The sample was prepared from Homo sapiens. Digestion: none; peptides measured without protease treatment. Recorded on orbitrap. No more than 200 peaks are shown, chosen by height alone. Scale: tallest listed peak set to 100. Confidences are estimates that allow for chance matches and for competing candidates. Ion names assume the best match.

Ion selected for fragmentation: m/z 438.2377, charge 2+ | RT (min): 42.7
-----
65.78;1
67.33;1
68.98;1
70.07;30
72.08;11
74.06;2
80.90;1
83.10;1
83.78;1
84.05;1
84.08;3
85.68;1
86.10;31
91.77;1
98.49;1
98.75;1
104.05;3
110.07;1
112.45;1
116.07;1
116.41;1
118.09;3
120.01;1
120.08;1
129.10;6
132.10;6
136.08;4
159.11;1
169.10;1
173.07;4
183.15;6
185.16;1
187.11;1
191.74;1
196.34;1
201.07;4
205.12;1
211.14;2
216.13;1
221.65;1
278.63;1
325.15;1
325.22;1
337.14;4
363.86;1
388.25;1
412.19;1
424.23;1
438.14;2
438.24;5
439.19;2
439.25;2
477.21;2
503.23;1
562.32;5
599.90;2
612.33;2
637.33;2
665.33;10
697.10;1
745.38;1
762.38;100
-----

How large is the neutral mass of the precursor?
From (m/z − 1.00728) × 2 we get 874.461 Da.

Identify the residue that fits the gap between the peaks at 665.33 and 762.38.
A gap of 97.05 fits proline (P), residue mass 97.05.

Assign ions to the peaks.
132.10	y1
388.25	y4
562.32	y6
665.33	y7
762.38	y8
211.14	b2
183.15	a2
438.24	parent++
173.07	int PC-CO
201.07	int PC
216.13	int SK
503.23	int PCSSK
70.07	P immonium
84.08	K-NH3 immonium
86.10	L/I immonium

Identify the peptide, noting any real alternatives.
LPCSSKAGL
Probability correct: 0.98

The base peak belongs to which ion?
Assignment for m/z 762.38: y8, i.e. the last 8 residues (PCSSKAGL), charge 1+.

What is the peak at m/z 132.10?
The peak at m/z 132.10 is assigned to y1, which represents the last residue (L), charge 1+.